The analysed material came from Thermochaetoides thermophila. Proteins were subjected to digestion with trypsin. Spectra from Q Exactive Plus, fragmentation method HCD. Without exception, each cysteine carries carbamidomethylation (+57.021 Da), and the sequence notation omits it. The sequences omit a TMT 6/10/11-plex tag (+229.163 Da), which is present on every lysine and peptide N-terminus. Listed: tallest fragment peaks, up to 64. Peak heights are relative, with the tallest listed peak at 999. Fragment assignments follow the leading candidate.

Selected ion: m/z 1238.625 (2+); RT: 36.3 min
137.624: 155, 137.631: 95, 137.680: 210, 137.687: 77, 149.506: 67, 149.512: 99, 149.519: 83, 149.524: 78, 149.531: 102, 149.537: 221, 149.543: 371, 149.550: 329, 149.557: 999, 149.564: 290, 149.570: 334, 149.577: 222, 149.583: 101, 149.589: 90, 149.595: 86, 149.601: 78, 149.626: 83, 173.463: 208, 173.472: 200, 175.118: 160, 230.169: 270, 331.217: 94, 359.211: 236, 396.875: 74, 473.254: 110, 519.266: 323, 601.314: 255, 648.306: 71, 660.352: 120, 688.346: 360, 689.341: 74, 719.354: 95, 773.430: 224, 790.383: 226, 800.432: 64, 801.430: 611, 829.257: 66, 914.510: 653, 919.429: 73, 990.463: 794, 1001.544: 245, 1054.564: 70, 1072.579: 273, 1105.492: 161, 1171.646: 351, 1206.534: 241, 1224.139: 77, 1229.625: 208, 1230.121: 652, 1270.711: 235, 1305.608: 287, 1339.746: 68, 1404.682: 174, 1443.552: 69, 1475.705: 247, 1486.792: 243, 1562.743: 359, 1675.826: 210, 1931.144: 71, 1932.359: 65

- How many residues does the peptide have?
  Length: 22 residues.

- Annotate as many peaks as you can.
  175.118 [y(1)], 519.266 [y(4)], 648.306 [y(5)], 719.354 [y(6)], 790.383 [y(7)], 919.429 [y(8)], 990.463 [y(9)], 1105.492 [y(10)], 1206.534 [y(11)], 1305.608 [y(12)], 1404.682 [y(13)], 1475.705 [y(14)], 1562.743 [y(15)], 1675.826 [y(16)], 359.211 [b(1)], 473.254 [b(3)], 601.314 [b(4)], 688.346 [b(5)], 801.430 [b(6)], 914.510 [b(7)], 1001.544 [b(8)], 1072.579 [b(9)], 1171.646 [b(10)], 1270.711 [b(11)], 1486.792 [b(13)], 1054.564 [b(9)-H2O], 331.217 [a(1)], 660.352 [a(5)], 773.430 [a(6)], 1229.625 [prec-H2O++], 1230.121 [prec-NH3++], 230.169 [cleaved tag]

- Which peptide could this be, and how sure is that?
  #1 EGGQSLISAVVTDAEAAEACLR (near certain, 99%)

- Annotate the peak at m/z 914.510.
  The annotation at m/z 914.510 is b(7), which stands for the first 7 residues (EGGQSLI), charge 1+.

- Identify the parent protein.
  L-serine ammonia-lyase (CTHT_0061490, G0SFB8, Chaetomium thermophilum), residues 225 to 246.